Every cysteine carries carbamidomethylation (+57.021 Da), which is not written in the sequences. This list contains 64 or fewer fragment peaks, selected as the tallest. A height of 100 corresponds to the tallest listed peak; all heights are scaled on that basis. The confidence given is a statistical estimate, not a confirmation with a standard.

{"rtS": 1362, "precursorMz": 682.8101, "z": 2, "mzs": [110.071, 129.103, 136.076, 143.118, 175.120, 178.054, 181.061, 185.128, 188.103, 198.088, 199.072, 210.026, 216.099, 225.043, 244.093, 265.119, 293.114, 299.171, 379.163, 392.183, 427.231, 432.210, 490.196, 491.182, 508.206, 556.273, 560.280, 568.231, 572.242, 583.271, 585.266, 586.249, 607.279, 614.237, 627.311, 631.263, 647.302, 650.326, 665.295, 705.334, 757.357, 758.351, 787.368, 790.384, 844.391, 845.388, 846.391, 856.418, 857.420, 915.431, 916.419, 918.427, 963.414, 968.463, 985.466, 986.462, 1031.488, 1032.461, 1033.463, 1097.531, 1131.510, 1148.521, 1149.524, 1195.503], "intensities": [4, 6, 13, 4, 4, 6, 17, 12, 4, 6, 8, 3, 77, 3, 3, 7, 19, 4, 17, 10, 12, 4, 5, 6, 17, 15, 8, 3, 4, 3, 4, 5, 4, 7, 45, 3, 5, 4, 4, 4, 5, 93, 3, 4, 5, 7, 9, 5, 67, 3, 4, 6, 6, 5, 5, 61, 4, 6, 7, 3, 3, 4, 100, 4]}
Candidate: SQYEVMAEQNR[+10.0083]
Reliability: 0.99
Alternative assignments: none
Theoretical neutral mass: 1363.6066 Da; Mass error: -0.7 ppm; Matched intensity: 75%; Bond coverage: 9 of 10; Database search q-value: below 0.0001; Taxon: Homo sapiens; Residues the ladder does not order: S1-Q2
Peak assignments:
- y1, 185.128
- y2, 299.171
- y3, 427.231
- y4, 556.273
- y5, 627.311
- y6, 758.351
- y7, 857.420
- y8, 986.462
- y9, 1149.524
- b2, 216.099
- b3, 379.163
- b4, 508.206
- b5, 607.279
- y9-H2O, 1131.510
- b2-H2O, 198.088
- b2-NH3, 199.072
- b4-H2O, 490.196
- b4-NH3, 491.182
- a2, 188.103
- YE-CO internal, 265.119
- YE internal, 293.114
- YEV internal, 392.183
- immonium Y, 136.076

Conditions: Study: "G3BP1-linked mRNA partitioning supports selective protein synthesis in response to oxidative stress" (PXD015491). Sample from Homo sapiens. Protease for the digest: trypsin. Mass spectrometer: Orbitrap Fusion Lumos. Fragmentation method: HCD.